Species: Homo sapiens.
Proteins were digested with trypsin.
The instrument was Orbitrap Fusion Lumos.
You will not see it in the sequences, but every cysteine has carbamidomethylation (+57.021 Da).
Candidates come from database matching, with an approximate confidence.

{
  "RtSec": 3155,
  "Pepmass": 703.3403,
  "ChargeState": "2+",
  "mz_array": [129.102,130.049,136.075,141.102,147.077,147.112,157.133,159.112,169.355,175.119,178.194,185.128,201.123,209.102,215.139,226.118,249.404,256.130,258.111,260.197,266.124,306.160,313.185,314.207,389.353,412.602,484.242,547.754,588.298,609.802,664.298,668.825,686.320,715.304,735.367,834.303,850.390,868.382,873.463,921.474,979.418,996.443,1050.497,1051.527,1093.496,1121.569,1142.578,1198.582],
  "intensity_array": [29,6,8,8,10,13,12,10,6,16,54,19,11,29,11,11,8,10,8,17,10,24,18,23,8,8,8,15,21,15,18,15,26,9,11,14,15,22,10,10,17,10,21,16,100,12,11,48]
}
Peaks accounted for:
mz,ion
147.11,y1 +K
260.20,y2 +I
664.30,y5 +CED
868.38,y7 +GF
996.44,y8 +Q
1093.50,y9 +P
185.13,b2 +LA
313.19,b3 +Q
129.10,y1-18
979.42,y8-17
157.13,a2
Possible peptides: {"LAQPQGFCEDIK": "99%"}
Calculated mass: 1404.6708 Da | Error: -3.3 ppm | Explained intensity: 33% | Bond coverage: 7 of 11 | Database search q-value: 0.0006 | Source protein: Junctional cadherin 5-associated protein (JCAD, Q9P266) | Neutral mass: 1404.666 Da | Stretches of unproven order: L1-A2, G6-F7, C8-D10